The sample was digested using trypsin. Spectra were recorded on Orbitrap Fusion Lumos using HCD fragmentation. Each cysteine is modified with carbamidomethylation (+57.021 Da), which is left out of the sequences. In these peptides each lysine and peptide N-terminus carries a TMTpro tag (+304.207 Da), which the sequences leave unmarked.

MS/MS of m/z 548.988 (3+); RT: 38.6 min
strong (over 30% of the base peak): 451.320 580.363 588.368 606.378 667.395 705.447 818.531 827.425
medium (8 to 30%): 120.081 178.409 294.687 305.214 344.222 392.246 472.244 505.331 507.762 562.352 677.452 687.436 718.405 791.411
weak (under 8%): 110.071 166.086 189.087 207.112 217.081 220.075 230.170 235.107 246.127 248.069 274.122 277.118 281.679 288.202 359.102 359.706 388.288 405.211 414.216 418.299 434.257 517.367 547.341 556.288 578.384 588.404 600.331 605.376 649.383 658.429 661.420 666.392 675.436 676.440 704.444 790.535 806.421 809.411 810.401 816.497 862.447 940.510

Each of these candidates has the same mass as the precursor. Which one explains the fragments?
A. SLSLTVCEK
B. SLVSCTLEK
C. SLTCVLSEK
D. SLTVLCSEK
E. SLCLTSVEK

D fits best.

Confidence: firm
Fragment ions: 705.45 [b4] | 606.38 [b3] | 667.40 [y3] | 451.32 [y1] | 588.37 [b3-H2O] | 818.53 [b5] | 580.36 [y2] | 827.43 [y4] | 687.44 [b4-H2O] | 505.33 [b2] | 562.35 [y2-H2O] | 677.45 [a4] | 305.21 [tag ion] | 392.25 [b1] | 940.51 [y5] | 414.22 [y4 2+] | 809.41 [y4-H2O] | 649.38 [y3-H2O] | 220.08 [internal-CS-CO] | 274.12 [internal-LC] | 248.07 [internal-CS] | 405.21 [y4-H2O 2+] | 281.68 [y2-H2O 2+] | 790.54 [a5] | 810.40 [y4-NH3] | 189.09 [internal-SE-CO] | 217.08 [internal-SE] | 578.38 [a3] | 246.13 [internal-LC-CO]